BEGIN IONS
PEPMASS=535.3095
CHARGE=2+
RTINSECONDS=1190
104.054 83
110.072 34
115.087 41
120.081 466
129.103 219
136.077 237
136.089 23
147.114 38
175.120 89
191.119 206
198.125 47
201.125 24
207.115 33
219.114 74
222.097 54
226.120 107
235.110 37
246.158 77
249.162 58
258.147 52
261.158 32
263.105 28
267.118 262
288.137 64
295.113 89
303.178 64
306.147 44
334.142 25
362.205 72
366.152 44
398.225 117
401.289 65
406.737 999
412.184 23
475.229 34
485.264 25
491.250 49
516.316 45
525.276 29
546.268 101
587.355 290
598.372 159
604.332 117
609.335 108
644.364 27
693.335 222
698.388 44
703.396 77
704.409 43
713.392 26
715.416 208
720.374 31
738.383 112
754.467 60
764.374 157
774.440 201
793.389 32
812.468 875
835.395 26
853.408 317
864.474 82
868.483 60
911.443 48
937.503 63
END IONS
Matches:
#1 SGIPQADIIR, secure
Chemical formula: C46H80N14O15
Calculated mass: 1068.5928 Da
Cleavages seen: 6 of 9
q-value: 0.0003
From protein: Bacterial group 1 Ig-like protein (DEACI_2012, A0A8S0XCA5)
Protein's organism: Acididesulfobacillus acetoxydans
Precursor neutral mass: 1068.604 Da
Order taken from the database: S1-I3
Assignments:
- y1, 175.120
- b3, 258.147
- y7-NH3 2+, 398.225
- y3, 401.289
- y7 2+, 406.737
- int. PQAD, 412.184
- y4, 516.316
- y5, 587.355
- y6-NH3, 698.388
- y6, 715.416
- y7, 812.468
Another precursor seems to contribute: MYAVIETGGK/2 at m/z 534.77, with y1 147.114, y3 261.158, b2 295.113, y4 362.205, b3 366.152, y5 491.250, y6 604.332, y8 774.440, y9 937.503

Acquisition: In terms of species, the sample is from Acididesulfobacillus acetoxydans. The sample: strain: DSM 29876; material: cells; medium: anoxic basal medium with glycerol and yeast extract; time: mid-exponential phase; treatment: nitrate as electron acceptor (20 mM nitrate). Digestion: trypsin. Recorded with HCD fragmentation (instrument: Orbitrap Exploris 480).